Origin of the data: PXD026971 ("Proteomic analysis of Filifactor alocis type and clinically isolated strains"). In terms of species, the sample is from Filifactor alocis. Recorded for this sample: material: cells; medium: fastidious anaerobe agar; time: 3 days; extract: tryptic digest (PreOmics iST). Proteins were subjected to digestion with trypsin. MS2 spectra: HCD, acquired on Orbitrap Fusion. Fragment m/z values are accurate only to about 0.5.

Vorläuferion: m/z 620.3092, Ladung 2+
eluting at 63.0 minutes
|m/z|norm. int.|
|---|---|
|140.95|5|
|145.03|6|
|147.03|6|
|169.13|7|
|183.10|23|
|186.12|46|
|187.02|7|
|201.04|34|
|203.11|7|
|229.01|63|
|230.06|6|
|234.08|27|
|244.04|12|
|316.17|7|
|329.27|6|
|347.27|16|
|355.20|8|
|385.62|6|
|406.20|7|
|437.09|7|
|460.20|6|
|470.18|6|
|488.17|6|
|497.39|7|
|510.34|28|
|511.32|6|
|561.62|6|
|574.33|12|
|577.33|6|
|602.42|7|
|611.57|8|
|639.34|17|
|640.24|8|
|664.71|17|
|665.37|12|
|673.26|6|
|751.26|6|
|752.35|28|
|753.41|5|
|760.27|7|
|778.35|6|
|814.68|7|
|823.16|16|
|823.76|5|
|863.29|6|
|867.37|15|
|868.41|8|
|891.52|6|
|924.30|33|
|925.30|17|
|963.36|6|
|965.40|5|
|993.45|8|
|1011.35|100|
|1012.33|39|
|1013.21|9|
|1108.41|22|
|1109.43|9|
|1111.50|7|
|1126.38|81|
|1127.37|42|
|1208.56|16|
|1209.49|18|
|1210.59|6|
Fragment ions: 1011.35 [y9], 1126.38 [y10], 229.01 [b2], 1127.37 [y10 13C], 1012.33 [y9 13C], 201.04 [a2], 924.30 [y8], 510.34 [y4], 752.35 [y6], 234.08 [y2], 1108.41 [y10-H2O], 639.34 [y5], 925.30 [y8 13C], 347.27 [y3], 867.37 [y7], 1109.43 [y10-H2O 13C], 993.45 [y9-H2O], 868.41 [y7 13C], 355.20 [b4-H2O], 640.24 [y5 13C], 316.17 [b3], 329.27 [y3-H2O], 460.20 [a5], 511.32 [y4 13C], 470.18 [b5-H2O], 488.17 [b5], 147.03 [y1], 753.41 [y6 13C]
Peptide call: IDSGDLEYLSK - 99%
Chemical formula: C54H86N12O21; Mass error: +0.6 ppm; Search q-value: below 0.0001; Taxon: Filifactor alocis; Measured neutral mass: 1238.604 Da; Residues whose order the peaks leave open: none